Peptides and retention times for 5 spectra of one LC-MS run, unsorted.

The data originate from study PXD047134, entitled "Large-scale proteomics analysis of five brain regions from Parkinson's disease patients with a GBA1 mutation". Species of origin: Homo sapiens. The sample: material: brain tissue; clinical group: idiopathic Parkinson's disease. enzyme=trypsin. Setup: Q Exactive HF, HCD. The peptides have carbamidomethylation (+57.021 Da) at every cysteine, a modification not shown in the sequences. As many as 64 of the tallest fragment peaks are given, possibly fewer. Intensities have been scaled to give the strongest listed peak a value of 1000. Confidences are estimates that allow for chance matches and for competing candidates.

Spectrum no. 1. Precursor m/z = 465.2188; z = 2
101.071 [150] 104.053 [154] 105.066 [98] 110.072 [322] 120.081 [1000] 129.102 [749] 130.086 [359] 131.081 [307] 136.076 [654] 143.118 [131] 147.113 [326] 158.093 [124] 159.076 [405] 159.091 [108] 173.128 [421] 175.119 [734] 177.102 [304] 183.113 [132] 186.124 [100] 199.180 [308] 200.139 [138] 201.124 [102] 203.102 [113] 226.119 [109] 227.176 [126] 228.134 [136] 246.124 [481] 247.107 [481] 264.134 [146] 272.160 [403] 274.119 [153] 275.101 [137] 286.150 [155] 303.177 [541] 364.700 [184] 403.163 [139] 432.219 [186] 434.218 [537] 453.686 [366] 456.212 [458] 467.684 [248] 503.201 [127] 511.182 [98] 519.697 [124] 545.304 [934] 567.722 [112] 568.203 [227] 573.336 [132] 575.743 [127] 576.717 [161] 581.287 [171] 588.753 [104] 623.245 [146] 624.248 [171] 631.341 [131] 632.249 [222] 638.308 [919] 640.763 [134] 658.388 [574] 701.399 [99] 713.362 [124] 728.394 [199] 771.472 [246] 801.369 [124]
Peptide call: QYGFMQR [0.99]
Identified fragments: a1 101.071 | immonium M 104.053 | immonium F 120.081 | immonium Y 136.076 | y1-NH3 158.093 | y1 175.119 | a2 264.134 | b2-H2O 274.119 | b2-NH3 275.101 | y2-NH3 286.150 | y2 303.177 | y3 434.218 | precursor-H2O^2+ 456.212 | y4 581.287 | y5 638.308 | y6 801.369
RT: 65.6 min

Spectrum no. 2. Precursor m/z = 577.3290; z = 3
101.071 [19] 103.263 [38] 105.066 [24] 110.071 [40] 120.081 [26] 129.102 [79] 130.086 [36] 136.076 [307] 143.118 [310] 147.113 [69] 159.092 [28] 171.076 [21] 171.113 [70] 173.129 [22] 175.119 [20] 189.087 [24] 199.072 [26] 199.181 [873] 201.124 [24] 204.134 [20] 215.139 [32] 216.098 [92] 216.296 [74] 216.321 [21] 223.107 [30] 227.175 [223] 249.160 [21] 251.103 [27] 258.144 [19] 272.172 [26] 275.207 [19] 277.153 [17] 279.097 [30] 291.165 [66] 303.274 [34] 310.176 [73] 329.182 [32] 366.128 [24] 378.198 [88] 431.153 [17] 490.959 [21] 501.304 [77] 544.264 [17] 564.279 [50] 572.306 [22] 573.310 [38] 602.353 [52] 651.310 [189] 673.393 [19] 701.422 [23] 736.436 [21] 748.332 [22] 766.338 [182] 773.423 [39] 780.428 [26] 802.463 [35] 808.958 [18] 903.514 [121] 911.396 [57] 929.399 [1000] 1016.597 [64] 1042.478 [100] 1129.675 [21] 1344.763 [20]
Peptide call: GISQTNLITTVTPEKK [0.99]
Identified fragments: immonium Q 101.071 | y1-H2O 129.102 | y1-NH3 130.086 | a2 143.118 | y1 147.113 | b2 171.113 | b3 258.144 | y2 275.207 | y4 501.304 | y5 602.353 | y6 701.422 | y14^2+ 780.428 | y7 802.463 | y8 903.514 | y9 1016.597 | y10 1129.675 | y12 1344.763
Apparently also in the isolation window: LIYDSWSSGK (2+, m/z 578.29): y2 204.134 | b2 227.175 | y3 291.165 | y4 378.198 | y5 564.279 | y6 651.310 | y7 766.338 | y8 929.399 | y9 1042.478
RT: 92.3 min

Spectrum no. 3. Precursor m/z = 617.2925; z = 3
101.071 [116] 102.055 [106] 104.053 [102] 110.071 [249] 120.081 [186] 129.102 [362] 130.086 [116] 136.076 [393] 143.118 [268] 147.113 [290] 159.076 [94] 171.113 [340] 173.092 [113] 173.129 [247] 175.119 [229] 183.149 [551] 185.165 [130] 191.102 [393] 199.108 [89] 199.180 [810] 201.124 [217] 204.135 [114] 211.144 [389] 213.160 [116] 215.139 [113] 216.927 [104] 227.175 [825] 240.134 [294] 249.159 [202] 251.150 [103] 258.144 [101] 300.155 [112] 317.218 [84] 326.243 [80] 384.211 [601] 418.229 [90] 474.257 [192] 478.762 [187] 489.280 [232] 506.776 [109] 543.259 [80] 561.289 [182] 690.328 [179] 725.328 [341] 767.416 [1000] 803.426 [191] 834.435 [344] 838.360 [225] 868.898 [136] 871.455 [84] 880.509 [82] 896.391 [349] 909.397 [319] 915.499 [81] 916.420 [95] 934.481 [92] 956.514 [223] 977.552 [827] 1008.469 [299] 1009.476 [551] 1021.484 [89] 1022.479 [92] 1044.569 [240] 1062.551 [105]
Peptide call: LSYEHAQSMIESPTEK [0.99]
Identified fragments: immonium Q 101.071 | immonium E 102.055 | immonium M 104.053 | immonium H 110.071 | y1-H2O 129.102 | y1-NH3 130.086 | immonium Y 136.076 | y1 147.113 | a2 173.129 | b2 201.124 | y2-H2O 258.144 | y4 474.257 | y5 561.289 | y6 690.328 | y7 803.426 | y15^2+ 868.898 | b8 916.420 | y9 1021.484 | y9 isotope 1022.479
RT: 81.8 min

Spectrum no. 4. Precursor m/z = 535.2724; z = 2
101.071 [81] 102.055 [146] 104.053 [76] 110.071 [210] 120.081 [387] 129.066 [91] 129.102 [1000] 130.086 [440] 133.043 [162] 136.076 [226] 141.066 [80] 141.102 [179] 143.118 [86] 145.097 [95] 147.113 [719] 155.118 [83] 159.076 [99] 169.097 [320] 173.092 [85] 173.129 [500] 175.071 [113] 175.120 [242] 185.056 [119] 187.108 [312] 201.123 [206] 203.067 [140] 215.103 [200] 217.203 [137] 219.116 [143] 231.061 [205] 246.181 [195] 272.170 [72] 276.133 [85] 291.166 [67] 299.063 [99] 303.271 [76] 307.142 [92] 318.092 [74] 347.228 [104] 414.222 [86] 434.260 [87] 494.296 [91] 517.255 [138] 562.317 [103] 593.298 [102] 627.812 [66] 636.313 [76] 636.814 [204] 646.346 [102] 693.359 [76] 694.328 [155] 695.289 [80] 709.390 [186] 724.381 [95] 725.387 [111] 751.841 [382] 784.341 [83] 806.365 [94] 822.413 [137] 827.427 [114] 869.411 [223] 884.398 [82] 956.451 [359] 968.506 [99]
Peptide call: ISCFQSTVK [0.99]
Identified fragments: immonium Q 101.071 | immonium F 120.081 | y1-H2O 129.102 | y1-NH3 130.086 | immonium C(cam) 133.043 | y1 147.113 | a2 173.129 | b2 201.123 | y2 246.181 | y3 347.228 | y4 434.260 | y5 562.317 | y6 709.390 | y7 869.411 | y8 956.451
RT: 52.8 min

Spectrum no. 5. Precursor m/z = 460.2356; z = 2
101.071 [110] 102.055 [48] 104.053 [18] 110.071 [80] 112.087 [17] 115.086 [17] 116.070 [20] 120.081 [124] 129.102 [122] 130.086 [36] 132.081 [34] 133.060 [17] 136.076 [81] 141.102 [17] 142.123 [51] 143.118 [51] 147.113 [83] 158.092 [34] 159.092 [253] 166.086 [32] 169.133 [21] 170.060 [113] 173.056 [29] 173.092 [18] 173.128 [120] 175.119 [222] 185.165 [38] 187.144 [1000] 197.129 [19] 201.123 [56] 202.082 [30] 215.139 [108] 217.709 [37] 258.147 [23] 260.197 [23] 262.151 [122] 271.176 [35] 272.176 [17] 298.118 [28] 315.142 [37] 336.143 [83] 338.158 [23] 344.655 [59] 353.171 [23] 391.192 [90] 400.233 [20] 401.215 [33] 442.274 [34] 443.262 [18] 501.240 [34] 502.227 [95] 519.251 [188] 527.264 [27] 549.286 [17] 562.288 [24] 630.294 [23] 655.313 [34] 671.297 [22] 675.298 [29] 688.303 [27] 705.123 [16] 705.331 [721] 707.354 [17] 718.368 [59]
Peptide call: TIWQESR [0.99]
Identified fragments: immonium Q 101.071 | immonium E 102.055 | immonium R-NH3 112.087 | y1-NH3 158.092 | immonium W 159.092 | y1 175.119 | a2 187.144 | b2-H2O 197.129 | b2 215.139 | y2 262.151 | internal WQ 315.142 | y5-NH3^2+ 344.655 | y5^2+ 353.171 | y3 391.192 | b3 401.215 | y4-H2O 501.240 | y4-NH3 502.227 | y4 519.251 | y5-NH3 688.303 | y5 705.331
RT: 53.9 min